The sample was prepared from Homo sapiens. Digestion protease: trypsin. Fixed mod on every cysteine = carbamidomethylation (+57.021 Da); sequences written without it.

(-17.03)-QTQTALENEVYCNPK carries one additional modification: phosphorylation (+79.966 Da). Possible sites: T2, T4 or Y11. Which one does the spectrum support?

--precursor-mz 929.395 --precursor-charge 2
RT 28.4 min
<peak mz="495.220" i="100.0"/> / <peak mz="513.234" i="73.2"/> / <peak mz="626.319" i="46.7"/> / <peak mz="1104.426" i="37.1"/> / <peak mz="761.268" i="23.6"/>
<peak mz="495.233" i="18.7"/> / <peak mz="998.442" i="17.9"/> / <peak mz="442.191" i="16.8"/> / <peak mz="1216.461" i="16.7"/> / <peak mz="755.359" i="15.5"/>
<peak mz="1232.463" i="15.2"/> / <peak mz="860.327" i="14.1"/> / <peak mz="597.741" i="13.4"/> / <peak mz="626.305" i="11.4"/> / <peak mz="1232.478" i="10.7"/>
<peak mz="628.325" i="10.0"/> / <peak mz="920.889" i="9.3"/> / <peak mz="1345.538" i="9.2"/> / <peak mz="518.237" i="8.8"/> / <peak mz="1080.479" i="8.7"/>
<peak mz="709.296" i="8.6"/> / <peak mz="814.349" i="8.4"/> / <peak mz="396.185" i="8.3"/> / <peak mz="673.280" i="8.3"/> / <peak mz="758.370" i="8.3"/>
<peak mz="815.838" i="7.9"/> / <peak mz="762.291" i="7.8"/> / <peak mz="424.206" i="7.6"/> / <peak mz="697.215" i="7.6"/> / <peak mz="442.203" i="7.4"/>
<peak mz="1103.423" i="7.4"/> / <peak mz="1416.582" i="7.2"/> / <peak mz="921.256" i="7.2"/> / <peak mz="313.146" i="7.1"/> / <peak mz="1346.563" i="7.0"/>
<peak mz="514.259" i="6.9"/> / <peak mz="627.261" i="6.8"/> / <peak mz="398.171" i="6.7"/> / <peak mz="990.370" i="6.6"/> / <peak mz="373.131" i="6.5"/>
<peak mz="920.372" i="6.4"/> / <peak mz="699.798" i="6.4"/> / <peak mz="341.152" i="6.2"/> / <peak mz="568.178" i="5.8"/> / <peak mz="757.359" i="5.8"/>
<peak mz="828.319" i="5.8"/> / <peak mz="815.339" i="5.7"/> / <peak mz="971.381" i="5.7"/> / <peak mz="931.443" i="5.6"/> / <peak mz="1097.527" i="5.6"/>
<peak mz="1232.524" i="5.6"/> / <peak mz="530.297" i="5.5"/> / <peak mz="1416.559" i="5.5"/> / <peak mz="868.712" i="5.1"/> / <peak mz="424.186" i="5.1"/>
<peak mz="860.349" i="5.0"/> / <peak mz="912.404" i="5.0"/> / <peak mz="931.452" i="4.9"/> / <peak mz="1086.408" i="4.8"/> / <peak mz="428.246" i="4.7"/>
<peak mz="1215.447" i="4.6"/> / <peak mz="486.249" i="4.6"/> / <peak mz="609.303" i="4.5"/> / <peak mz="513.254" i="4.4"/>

Putting the modification on Y11 matches b5 at 513.234, b6 at 626.319 and y5 at 761.268; putting it on T4 does not. Fits Y11, not T2: b5 at 513.234, b6 at 626.319 and y5 at 761.268. It is on Y11, making the peptide (-17.03)-QTQTALENEVY(+79.97)CNPK.

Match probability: 99%
Fragment assignments: 518.237 (y4), 761.268 (y5), 860.327 (y6), 1103.423 (y8), 1232.463 (y9), 1345.538 (y10), 673.280 (y10²⁺), 1416.582 (y11), 341.152 (b3), 442.191 (b4), 513.234 (b5), 626.319 (b6), 755.359 (b7), 998.442 (b9), 1097.527 (b10), 971.381 (y7-H2O), 1086.408 (y8-NH3), 1215.447 (y9-NH3), 699.798 (y11-H2O²⁺), 814.349 (y13-H2O²⁺), 424.186 (b4-H2O), 495.220 (b5-H2O), 1080.479 (b10-NH3), 313.146 (a3), 920.372 (precursor-H2O²⁺), 920.889 (precursor-NH3²⁺)